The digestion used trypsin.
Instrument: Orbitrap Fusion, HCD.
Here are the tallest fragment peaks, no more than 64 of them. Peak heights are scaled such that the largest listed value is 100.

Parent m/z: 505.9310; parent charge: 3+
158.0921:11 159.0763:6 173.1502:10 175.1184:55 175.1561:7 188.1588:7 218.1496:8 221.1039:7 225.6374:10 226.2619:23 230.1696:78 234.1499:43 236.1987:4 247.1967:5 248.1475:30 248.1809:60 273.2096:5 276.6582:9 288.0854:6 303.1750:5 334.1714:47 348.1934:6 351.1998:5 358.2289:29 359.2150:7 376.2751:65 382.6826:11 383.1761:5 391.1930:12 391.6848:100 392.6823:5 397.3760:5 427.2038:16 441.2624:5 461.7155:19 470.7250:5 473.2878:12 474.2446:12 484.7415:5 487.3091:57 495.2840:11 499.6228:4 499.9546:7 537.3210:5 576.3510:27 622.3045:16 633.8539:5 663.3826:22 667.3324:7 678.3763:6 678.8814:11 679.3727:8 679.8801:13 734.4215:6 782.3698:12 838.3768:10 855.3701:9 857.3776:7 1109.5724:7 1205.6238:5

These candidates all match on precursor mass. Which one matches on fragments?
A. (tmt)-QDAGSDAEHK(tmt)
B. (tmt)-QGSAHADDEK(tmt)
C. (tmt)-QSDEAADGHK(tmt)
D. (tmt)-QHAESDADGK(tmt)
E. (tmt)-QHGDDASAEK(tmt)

Option E.

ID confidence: 0.99
Peak annotations: 159.0763 -> internal-AS; 230.1696 -> cleaved tag; 248.1475 -> b2(2+); 276.6582 -> b3(2+); 334.1714 -> b4(2+); 358.2289 -> b1; 376.2751 -> y1; 382.6826 -> b5-18(2+); 383.1761 -> b5-17(2+); 391.6848 -> b5(2+); 427.2038 -> b6(2+); 461.7155 -> b7-18(2+); 470.7250 -> b7(2+); 487.3091 -> y2-18; 495.2840 -> b2; 576.3510 -> y3; 663.3826 -> y4; 667.3324 -> b4; 734.4215 -> y5; 782.3698 -> b5